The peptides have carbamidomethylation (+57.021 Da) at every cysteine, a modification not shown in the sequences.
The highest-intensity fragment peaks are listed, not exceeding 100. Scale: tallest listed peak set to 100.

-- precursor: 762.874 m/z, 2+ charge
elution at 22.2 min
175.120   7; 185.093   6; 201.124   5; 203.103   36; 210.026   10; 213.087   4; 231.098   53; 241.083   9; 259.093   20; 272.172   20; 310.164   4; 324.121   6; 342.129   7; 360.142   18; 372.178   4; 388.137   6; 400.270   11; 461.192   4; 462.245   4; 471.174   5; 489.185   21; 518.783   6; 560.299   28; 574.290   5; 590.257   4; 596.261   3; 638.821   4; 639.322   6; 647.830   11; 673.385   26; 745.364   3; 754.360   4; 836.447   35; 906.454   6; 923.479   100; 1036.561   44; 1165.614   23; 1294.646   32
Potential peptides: {"TEEELSYICKPR": "99%"}
PTMs: only the fixed ones
Matched intensity: 93%
Bonds covered: 10 of 11
Order not shown by the fragments: T1-E2
Peak labels:
175.120	y1+
272.172	y2+
400.270	y3+
560.299	y4+
673.385	y5+
836.447	y6+
923.479	y7+
462.245	y7++
1036.561	y8+
518.783	y8++
1165.614	y9+
1294.646	y10+
647.830	y10++
231.098	b2+
360.142	b3+
489.185	b4+
906.454	y7-NH3+
638.821	y10-H2O++
639.322	y10-NH3++
213.087	b2-H2O+
342.129	b3-H2O+
471.174	b4-H2O+
203.103	a2+
461.192	a4+
754.360	precursor-NH3++
201.124	int. LS
241.083	int. EE-H2O
259.093	int. EE
372.178	int. EEL
388.137	int. EEE

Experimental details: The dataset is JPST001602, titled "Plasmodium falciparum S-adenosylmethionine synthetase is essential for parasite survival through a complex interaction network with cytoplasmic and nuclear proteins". Sample conditions: organism: Plasmodium falciparum; strain: NF54; extract: streptavidin pull-down of biotinylated proteins; method: nanoLC-MS/MS Orbitrap Exploris 480 DDA positive mode. The proteins had been digested by trypsin. Ions fragmented via HCD.